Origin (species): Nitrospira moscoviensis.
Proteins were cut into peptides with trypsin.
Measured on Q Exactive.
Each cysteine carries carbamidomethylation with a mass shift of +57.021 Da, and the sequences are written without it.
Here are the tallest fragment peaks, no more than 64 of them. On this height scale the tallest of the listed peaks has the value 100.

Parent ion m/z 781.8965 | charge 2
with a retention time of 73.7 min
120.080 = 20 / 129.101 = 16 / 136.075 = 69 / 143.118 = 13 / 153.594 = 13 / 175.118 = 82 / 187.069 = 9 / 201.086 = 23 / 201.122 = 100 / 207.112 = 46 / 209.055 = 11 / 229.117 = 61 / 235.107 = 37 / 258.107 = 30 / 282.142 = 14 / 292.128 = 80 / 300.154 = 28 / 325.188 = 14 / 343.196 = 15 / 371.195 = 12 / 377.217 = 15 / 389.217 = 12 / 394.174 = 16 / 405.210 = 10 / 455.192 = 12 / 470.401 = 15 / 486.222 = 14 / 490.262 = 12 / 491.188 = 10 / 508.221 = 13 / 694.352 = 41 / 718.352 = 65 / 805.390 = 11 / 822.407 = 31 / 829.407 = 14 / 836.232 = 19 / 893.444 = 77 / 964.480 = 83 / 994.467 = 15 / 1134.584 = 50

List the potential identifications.
1. DIAEGLAAQGFTVDR (probable, 90%)

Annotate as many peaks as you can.
175.118 → y1 +R
389.217 → y3 +VD
490.262 → y4 +T
694.352 → y6 +GF
822.407 → y7 +Q
893.444 → y8 +A
964.480 → y9 +A
1134.584 → y11 +GL
229.117 → b2 +DI
300.154 → b3 +A
486.222 → b5 +EG
282.142 → b3-H2O
201.122 → a2
187.069 → internal EG
201.086 → internal AE
258.107 → internal AEG
120.080 → immonium F
Looks chimeric with: AYGLYFEPLNCSK (2+, m/z 781.37): b2 235.107, b3 292.128, y3 394.174, b4 405.210, y6 718.352, y8 994.467